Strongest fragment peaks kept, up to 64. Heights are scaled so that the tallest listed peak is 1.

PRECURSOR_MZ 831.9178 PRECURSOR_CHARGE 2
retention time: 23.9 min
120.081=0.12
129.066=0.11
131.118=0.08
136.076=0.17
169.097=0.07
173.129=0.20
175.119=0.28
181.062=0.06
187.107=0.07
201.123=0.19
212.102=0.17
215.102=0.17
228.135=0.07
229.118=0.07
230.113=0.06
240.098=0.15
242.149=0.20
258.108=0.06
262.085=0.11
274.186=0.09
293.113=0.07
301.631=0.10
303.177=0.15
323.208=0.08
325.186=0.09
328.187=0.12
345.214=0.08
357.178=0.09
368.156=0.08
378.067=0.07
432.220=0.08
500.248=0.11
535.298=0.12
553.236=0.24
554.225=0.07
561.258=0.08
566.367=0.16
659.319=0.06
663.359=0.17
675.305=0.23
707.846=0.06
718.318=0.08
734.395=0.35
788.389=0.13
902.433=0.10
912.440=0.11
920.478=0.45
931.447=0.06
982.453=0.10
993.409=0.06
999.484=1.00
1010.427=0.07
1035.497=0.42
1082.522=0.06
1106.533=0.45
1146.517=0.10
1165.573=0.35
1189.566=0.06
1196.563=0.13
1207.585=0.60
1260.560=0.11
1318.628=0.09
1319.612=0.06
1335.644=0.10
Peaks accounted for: 175.119 = y1, 274.186 = y2, 535.298 = y4, 663.359 = y5, 734.395 = y6, 920.478 = y7, 1035.497 = y8, 1106.533 = y9, 1207.585 = y10, 1335.644 = y11, 215.102 = b2, 328.187 = b3, 1189.566 = y10-18, 1318.628 = y11-17, 659.319 = y11-18^2, 982.453 = b9-18, 187.107 = a2, 357.178 = internal-DLQ, 120.081 = imm(F)
Sequences that fit:
1. VDLQTADWAQNFVR | very high, 99%
Precursor error: +2.9 ppm
Share of listed intensity explained: 40%
Backbone bonds with an ion: 11 of 13
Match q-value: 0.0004
Order not shown by the fragments: V1-D2, N11-F12
Likely co-fragmented peptide: EQQNAFYEILNM[Oxidation]PNLNEEQR, charge 3, m/z 832.72; its peaks: 258.108 = b2, 303.177 = y2, 432.220 = y3, 561.258 = y4, 675.305 = y5, 718.318 = b6, 788.389 = y6, 902.433 = y7, 999.484 = y8, 1010.427 = b8, 1146.517 = y9, 1260.560 = y10

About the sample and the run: The enzyme used for digestion was trypsin. Recorded with HCD fragmentation (instrument: Q Exactive HF).